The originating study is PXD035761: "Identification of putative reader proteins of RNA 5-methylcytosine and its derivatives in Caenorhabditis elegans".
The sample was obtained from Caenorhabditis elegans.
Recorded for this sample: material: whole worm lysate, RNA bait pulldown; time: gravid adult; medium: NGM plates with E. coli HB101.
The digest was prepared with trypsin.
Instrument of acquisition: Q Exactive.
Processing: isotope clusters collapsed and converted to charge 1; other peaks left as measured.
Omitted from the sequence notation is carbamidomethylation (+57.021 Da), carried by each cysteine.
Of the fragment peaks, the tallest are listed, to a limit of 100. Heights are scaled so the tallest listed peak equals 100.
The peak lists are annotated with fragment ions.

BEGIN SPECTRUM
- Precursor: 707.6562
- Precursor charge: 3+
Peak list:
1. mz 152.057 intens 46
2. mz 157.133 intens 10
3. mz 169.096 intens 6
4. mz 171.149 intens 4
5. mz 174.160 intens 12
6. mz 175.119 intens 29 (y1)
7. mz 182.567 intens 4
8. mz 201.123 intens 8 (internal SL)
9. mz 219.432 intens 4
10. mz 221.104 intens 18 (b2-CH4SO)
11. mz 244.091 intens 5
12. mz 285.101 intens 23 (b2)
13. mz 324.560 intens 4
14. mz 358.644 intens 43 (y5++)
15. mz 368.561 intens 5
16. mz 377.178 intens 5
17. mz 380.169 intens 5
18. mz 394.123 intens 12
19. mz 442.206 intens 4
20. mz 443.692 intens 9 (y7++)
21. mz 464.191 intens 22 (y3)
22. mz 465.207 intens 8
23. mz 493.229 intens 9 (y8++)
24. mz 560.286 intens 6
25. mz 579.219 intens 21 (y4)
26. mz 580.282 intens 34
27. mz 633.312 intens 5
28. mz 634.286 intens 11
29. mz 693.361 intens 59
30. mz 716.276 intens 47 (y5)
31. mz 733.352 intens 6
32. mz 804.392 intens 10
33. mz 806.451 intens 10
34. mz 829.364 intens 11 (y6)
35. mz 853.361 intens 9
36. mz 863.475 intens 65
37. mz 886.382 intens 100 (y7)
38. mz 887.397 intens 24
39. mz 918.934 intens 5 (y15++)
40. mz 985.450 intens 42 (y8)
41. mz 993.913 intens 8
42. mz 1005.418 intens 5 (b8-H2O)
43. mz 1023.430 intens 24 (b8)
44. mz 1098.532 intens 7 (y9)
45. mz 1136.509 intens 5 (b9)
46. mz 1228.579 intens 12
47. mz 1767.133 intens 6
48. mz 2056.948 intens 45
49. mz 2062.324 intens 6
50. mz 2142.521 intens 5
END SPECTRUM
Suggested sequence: M(+15.99)HLM(+15.99)DYSLLVGIHDCER (confidence 99%)
Mods: oxidation on M1 and oxidation on M4
Molecular formula: C89H141N25O29S3
Calculated monoisotopic mass: 2119.9489 Da
Backbone bonds with an ion: 9 of 16
From protein: 1-phosphatidylinositol-5-phosphate 4-kinase (ppk-2, Q9BL73)
Protein's organism: Caenorhabditis elegans
Precursor neutral mass: 2119.947 Da
Order not shown by the fragments: M1-H2, L3-L8, C15-E16